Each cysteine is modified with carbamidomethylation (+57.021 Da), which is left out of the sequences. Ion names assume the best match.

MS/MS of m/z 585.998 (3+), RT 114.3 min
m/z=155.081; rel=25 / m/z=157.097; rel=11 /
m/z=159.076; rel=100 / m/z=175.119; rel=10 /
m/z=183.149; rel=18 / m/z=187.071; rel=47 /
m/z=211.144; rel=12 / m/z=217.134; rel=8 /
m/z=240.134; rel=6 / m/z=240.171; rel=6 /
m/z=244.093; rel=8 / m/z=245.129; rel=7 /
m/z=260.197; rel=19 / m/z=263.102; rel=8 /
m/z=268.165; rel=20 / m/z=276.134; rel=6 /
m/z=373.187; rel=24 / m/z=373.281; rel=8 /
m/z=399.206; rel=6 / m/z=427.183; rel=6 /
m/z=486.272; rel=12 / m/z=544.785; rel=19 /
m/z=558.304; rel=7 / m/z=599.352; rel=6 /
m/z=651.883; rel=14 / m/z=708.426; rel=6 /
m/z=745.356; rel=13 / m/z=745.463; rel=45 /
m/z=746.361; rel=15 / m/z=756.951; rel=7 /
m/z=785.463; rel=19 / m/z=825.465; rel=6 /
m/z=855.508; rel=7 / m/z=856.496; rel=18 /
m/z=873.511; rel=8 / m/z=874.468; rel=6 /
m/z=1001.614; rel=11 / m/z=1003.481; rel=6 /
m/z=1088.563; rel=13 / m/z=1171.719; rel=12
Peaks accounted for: 260.197 = y(2) +LK; 373.281 = y(3) +I; 745.463 = y(6) +PFQ; 873.511 = y(7) +Q; 1001.614 = y(8) +K; 1171.719 = y(10) +GL; 651.883 = y(11)^2+ +M; 708.426 = y(12)^2+ +L; 756.951 = y(13)^2+ +P; 785.463 = y(14)^2+ +G; 187.071 = b(2) +DA; 244.093 = b(3) +G; 856.496 = y(7)-NH3; 159.076 = a(2); 155.081 = int GP; 183.149 = int PL-CO; 211.144 = int PL; 217.134 = int PF-CO; 245.129 = int PF; 268.165 = int GPL; 276.134 = int FQ; 373.187 = int QPF; 399.206 = int GPLM; 486.272 = int PFQI; 599.352 = int PFQIL
Peptide call: DAGPLMGLKQPFQILK, 0.99
Modified residues: none | Molecular formula: C81H134N20O21S | Calculated monoisotopic mass: 1754.9753 Da | Explained intensity: 77% | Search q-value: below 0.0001 | From protein: 30S ribosomal protein S1 (rpsA, Q5LVA0) | Location: 147-162 | Precursor neutral mass: 1754.972 Da | Order not shown by the fragments: D1-A2, G7-L8, P11-Q13, L15-K16

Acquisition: The study's record names Alteromonas macleodii and Ruegeria pomeroyi DSS-3. Experimental condition: strain: DSS-3; material: cells; medium: acetate. The peptides result from digestion with trypsin. Which instrument? Orbitrap Fusion.